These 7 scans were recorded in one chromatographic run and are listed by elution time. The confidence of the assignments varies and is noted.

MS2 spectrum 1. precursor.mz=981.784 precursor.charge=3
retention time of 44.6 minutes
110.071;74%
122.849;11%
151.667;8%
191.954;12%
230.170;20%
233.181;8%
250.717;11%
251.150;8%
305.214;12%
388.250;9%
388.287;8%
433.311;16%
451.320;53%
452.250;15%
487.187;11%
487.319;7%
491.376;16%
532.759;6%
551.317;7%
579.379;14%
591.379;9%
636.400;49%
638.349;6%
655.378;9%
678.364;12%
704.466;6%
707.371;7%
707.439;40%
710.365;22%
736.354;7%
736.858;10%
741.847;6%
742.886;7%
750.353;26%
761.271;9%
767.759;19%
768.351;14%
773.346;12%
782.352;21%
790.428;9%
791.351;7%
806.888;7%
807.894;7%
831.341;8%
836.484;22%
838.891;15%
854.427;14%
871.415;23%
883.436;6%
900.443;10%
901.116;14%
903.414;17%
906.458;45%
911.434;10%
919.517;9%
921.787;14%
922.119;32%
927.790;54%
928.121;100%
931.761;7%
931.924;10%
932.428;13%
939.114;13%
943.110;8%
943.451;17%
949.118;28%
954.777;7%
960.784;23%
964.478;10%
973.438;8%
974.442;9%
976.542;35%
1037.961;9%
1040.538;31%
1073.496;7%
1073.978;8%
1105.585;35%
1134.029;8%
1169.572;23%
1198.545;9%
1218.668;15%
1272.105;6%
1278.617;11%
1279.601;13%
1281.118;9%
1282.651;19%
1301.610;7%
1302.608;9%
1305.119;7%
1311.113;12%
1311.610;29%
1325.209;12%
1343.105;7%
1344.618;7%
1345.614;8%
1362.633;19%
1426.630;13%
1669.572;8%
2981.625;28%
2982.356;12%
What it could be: {"(tmtpro)-M(ox)VSSEGS(ph)TESEHLEGM(ox)EAGQK(tmtpro)": "doubtful, 35%", "(tmtpro)-M(ox)VSSEGSTES(ph)EHLEGM(ox)EAGQK(tmtpro)": "doubtful, 30%", "(tmtpro)-M(ox)VSSEGST(ph)ESEHLEGM(ox)EAGQK(tmtpro)": "doubtful, 30%"}
Localization is not certain.
Protein: Liprin-alpha-2 (Ppfia2, Q8BSS9)
Protein positions: 230-250
Protein's organism: Mus musculus
Peak assignments (first sequence): 451.320 -> y1; 579.379 -> y2; 636.400 -> y3; 707.439 -> y4; 836.484 -> y5; 1040.538 -> y7; 1169.572 -> y8; 710.365 -> y10^2; 452.250 -> b1; 551.317 -> b2; 638.349 -> b3; 854.427 -> b5; 831.341 -> b12^2; 433.311 -> y1-18; 919.517 -> y6-64; 976.542 -> y7-64; 1105.585 -> y8-64; 1218.668 -> y9-64; 678.364 -> y10-64^2; 487.319 -> b2-64; 707.371 -> b4-18; 790.428 -> b5-64; 1426.630 -> b11-98; 782.352 -> b12-98^2; 838.891 -> b13-98^2; 903.414 -> b14-98^2; 931.924 -> b15-98^2; 949.118 -> prec-98^3; 110.071 -> imm(H); 305.214 -> tag ion; 932.428 -> b15-98^2 isotope

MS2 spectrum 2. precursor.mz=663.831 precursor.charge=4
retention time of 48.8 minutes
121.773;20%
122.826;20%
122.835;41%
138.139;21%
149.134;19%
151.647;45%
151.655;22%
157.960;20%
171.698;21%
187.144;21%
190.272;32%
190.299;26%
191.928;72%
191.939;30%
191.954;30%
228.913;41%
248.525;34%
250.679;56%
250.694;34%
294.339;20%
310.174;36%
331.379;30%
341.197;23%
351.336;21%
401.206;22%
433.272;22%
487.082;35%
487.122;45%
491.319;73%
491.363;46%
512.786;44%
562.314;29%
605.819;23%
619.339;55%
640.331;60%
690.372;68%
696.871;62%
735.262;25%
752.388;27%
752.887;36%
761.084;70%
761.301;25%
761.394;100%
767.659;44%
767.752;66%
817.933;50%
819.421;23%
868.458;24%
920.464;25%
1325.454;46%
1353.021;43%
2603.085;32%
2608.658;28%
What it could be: {"(tmtpro)-QEGAETLELS(ph)ADGRPVTTHTR": "confident, 98%"}
Mods: a TMTpro tag on the N-terminus and phosphorylation on S10
Intensity explained: 30%
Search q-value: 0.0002
Protein: Vesicular glutamate transporter 1 (Slc17a7, Q3TXX4)
Protein positions: 27-47
Protein's organism: Mus musculus
Peak assignments: 512.786 -> y9^2; 605.819 -> y11^2; 433.272 -> b1; 562.314 -> b2; 619.339 -> b3; 690.372 -> b4; 819.421 -> b5; 920.464 -> b6; 640.331 -> y12-98^2; 696.871 -> y13-98^2; 761.394 -> y14-98^2; 817.933 -> y15-98^2; 868.458 -> y16-98^2

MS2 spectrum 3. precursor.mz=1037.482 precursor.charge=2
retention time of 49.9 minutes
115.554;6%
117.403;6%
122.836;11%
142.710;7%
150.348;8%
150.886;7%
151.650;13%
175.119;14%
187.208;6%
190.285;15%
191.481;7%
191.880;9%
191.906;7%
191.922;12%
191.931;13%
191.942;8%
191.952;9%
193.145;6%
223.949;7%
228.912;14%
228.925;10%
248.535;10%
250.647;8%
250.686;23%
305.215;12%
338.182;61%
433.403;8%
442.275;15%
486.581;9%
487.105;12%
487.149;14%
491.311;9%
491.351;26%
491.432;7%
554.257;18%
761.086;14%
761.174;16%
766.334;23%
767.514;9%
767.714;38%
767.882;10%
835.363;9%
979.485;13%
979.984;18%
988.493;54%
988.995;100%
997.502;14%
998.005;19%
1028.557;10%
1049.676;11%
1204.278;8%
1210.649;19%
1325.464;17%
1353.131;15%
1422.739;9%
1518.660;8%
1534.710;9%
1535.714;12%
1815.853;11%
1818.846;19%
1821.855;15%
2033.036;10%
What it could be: {"(tmtpro)-HTSGNNLIS(ph)PDTDYR": "confident, 98%"}
Mods: a TMTpro tag on the N-terminus and phosphorylation on S9
Intensity explained: 39%
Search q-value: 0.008
Protein: Serine-rich coiled-coil domain-containing protein 2 (Ccser2, Q3UHI0)
Protein positions: 479-493
Protein's organism: Mus musculus
Peak assignments: 175.119 -> y1; 338.182 -> y2; 554.257 -> y4; 766.334 -> y6; 442.275 -> b1; 1028.557 -> b7; 835.363 -> y7-98; 1534.710 -> y14-98; 1210.649 -> b9-98; 1422.739 -> b11-98; 988.493 -> prec-98^2; 305.215 -> tag ion; 988.995 -> prec-98^2 isotope; 1535.714 -> y14-98 isotope

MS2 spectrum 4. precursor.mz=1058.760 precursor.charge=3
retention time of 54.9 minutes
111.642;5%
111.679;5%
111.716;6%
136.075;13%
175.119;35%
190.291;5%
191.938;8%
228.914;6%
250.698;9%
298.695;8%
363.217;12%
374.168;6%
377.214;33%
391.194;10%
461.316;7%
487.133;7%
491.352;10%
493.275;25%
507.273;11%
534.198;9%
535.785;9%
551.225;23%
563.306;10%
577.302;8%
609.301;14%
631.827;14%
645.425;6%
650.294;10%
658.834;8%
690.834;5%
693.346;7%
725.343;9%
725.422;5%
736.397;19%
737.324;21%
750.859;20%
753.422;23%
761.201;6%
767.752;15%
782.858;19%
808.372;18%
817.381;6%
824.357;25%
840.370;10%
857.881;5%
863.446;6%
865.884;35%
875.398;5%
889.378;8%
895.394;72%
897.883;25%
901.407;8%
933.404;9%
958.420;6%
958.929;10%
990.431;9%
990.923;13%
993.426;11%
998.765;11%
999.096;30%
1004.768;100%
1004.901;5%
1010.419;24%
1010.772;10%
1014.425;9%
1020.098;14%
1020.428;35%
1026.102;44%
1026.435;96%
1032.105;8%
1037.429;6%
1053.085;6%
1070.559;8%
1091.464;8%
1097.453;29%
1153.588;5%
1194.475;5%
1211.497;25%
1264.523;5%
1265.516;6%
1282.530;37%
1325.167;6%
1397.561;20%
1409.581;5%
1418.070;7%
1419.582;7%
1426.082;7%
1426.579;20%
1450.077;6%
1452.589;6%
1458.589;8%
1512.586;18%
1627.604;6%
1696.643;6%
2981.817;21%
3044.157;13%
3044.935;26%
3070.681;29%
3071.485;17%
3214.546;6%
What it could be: {"(tmtpro)-RYEPYGM(ox)YS(ph)DDDANSDASSVC(cam)SER": "confident, 99%"}
Mods: a TMTpro tag on the N-terminus, oxidation on M7, phosphorylation on S9 and carbamidomethylation on C21
Intensity explained: 51%
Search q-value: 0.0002
Protein: CLIP-associating protein 1 (Clasp1, Q80TV8)
Protein positions: 812-835
Protein's organism: Mus musculus
Peak assignments: 175.119 -> y1; 391.194 -> y3; 551.225 -> y4; 650.294 -> y5; 737.324 -> y6; 824.357 -> y7; 895.394 -> y8; 1010.419 -> y9; 1097.453 -> y10; 1211.497 -> y11; 1282.530 -> y12; 1397.561 -> y13; 1512.586 -> y14; 1627.604 -> y15; 461.316 -> b1; 753.422 -> b3; 377.214 -> b3^2; 507.273 -> b5^2; 1070.559 -> b6; 535.785 -> b6^2; 609.301 -> b7^2; 690.834 -> b8^2; 374.168 -> y3-17; 534.198 -> y4-17; 1194.475 -> y11-17; 1264.523 -> y12-18; 1265.516 -> y12-17; 1696.643 -> y16-98; 736.397 -> b3-17; 725.343 -> b9-98^2; 782.858 -> b10-98^2; 840.370 -> b11-98^2; 897.883 -> b12-98^2; 933.404 -> b13-98^2; 990.431 -> b14-98^2; 1091.464 -> b16-98^2; 725.422 -> a3; 1026.102 -> prec-98^3; 1037.429 -> prec-64^3; 1053.085 -> prec-17^3; 136.075 -> imm(Y); 1026.435 -> prec-98^3 isotope

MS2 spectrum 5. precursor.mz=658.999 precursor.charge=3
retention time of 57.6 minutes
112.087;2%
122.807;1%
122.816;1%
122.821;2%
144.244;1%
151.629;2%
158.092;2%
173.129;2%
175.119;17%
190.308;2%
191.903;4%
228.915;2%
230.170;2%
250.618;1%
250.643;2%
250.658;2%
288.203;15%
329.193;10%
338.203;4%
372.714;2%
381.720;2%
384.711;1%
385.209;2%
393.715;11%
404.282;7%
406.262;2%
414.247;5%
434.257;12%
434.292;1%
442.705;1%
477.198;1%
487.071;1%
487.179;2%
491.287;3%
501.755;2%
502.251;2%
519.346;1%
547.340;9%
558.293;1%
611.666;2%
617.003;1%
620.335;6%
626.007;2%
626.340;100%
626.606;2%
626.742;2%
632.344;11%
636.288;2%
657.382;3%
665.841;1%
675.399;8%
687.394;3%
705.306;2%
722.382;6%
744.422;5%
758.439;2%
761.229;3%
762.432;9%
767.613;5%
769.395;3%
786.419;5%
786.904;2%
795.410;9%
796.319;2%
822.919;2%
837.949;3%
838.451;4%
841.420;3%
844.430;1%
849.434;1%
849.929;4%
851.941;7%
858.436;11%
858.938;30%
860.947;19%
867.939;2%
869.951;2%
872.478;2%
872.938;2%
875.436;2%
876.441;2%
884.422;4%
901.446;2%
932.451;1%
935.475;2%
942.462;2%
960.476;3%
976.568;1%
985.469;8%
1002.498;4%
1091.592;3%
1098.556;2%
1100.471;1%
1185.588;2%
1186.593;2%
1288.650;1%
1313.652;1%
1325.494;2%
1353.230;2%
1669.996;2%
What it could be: {"(tmtpro)-EIQSITDESRGS(ph)IR": "fairly confident, 90%", "(tmtpro)-EIQSITDES(ph)RGSIR": "doubtful, 10%"}
Localization is not certain.
Mods: a TMTpro tag on the N-terminus and phosphorylation on S12
Intensity explained: 51%
Protein: Solute carrier family 12 member 5 (Slc12a5, Q91V14)
Protein positions: 952-965
Protein's organism: Mus musculus
Peak assignments (first sequence): 175.119 -> y1; 288.203 -> y2; 442.705 -> y7^2; 1100.471 -> y9; 434.257 -> b1; 547.340 -> b2; 675.399 -> b3; 762.432 -> b4; 976.568 -> b6; 1091.592 -> b7; 158.092 -> y1-17; 414.247 -> y4-98; 329.193 -> y6-98^2; 786.419 -> y7-98; 393.715 -> y7-98^2; 901.446 -> y8-98; 1002.498 -> y9-98; 501.755 -> y9-98^2; 558.293 -> y10-98^2; 665.841 -> y12-98^2; 722.382 -> y13-98^2; 657.382 -> b3-18; 744.422 -> b4-18; 795.410 -> b12-98^2; 406.262 -> a1; 519.346 -> a2; 626.340 -> prec-98^3; 112.087 -> imm(R-17)

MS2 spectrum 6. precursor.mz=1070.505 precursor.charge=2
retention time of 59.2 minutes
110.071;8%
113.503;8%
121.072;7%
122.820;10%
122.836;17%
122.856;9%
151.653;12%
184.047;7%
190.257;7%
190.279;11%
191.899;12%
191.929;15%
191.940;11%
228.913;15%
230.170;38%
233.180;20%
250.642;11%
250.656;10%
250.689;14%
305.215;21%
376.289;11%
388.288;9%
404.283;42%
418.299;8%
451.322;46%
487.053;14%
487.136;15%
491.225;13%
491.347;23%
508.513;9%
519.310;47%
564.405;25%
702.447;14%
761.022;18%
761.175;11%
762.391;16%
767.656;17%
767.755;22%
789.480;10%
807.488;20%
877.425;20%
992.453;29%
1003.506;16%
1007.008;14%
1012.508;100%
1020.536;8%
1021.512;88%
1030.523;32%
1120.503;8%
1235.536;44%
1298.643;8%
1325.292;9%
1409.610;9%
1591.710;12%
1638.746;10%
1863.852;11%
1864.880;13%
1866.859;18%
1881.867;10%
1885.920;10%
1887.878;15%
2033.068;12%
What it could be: {"(tmtpro)-VDQDDDQDSSS(ph)LK(tmtpro)": "leaning, 70%", "(tmtpro)-VDQDDDQDSS(ph)SLK(tmtpro)": "doubtful, 20%", "(tmtpro)-VDQDDDQDS(ph)SSLK(tmtpro)": "doubtful, 10%"}
Localization is not certain.
Protein: RING finger protein 214 (Rnf214, Q8BFU3)
Protein positions: 186-198
Protein's organism: Mus musculus
Peak assignments (first sequence): 451.322 -> y1; 564.405 -> y2; 404.283 -> b1; 519.310 -> b2; 762.391 -> b4; 877.425 -> b5; 992.453 -> b6; 1120.503 -> b7; 1235.536 -> b8; 1409.610 -> b10; 807.488 -> y5-98; 1638.746 -> y12-98; 1591.710 -> b12-98; 376.289 -> a1; 1021.512 -> prec-98^2; 305.215 -> tag ion

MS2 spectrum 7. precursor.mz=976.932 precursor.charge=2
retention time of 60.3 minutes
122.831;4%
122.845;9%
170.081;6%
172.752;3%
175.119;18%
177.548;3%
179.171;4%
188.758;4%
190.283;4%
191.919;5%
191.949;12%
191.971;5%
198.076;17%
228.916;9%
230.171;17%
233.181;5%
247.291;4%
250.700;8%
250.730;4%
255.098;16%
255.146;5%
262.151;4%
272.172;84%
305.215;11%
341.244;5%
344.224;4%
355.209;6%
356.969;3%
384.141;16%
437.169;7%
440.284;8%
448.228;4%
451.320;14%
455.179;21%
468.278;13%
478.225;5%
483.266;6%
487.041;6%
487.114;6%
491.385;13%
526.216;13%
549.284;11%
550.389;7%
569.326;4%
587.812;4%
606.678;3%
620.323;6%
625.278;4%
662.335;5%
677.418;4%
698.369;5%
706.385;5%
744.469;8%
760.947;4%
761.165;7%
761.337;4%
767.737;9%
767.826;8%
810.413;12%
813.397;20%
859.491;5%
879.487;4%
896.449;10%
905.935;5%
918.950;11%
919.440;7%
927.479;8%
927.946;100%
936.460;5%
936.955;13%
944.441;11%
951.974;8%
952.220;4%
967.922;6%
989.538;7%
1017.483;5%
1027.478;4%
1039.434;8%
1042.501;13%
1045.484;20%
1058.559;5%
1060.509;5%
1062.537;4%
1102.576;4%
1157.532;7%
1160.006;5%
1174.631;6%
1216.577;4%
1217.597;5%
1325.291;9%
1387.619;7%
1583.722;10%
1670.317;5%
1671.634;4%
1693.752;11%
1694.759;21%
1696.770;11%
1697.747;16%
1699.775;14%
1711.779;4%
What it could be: {"(tmtpro)-YTEDMTPTEQT(ph)PR": "confident, 99%"}
Mods: a TMTpro tag on the N-terminus and phosphorylation on T11
Intensity explained: 39%
Protein: Prickle-like protein 2 (Prickle2, Q80Y24)
Protein positions: 530-542
Protein's organism: Mus musculus
Peak assignments: 175.119 -> y1; 272.172 -> y2; 468.278 -> b1; 569.326 -> b2; 698.369 -> b3; 813.397 -> b4; 944.441 -> b5; 1045.484 -> b6; 255.146 -> y2-17; 355.209 -> y3-98; 483.266 -> y4-98; 810.413 -> y7-98; 1042.501 -> y9-98; 1157.532 -> y10-98; 1387.619 -> y12-98; 1027.478 -> b6-18; 1583.722 -> b11-98; 440.284 -> a1; 1017.483 -> a6; 927.946 -> prec-98^2; 967.922 -> prec-18^2; 305.215 -> tag ion

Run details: Organism of origin: Mus musculus. Recorded for this sample: material: whole brain; time: postnatal day 21; extract: phosphopeptide immunoaffinity enrichment. Protease used: trypsin. MS instrument: Orbitrap Fusion | fragmentation: HCD.